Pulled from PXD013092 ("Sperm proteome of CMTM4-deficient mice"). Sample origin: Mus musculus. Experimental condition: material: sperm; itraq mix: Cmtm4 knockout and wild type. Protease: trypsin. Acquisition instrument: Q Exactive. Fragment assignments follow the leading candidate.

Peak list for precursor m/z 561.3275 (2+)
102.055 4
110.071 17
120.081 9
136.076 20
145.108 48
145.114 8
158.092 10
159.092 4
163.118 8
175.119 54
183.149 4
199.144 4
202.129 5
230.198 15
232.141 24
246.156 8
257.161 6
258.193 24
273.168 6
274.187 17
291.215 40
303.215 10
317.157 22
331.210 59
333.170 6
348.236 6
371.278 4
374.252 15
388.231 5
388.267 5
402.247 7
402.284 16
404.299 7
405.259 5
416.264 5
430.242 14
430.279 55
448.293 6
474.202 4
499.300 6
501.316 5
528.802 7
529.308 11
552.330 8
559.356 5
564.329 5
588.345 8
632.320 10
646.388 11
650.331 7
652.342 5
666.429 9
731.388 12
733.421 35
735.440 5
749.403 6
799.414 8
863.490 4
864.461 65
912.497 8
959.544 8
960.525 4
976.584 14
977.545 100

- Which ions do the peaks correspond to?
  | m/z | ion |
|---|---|
| 175.119 | y1 +R |
| 274.187 | y2 +V |
| 559.356 | y5 +SVV |
| 646.388 | y6 +S |
| 733.421 | y7 +S |
| 864.461 | y8 +M |
| 258.193 | b1 +(itraq4)-L |
| 650.331 | b5 |
| 749.403 | b6 +V |
| 158.092 | y1-NH3 |
| 257.161 | y2-NH3 |
| 632.320 | b5-H2O |
| 731.388 | b6-H2O |
| 230.198 | a1 |
| 145.108 | tag ion |

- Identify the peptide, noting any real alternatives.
  (itraq4)-LMSSSVVVR (almost certain)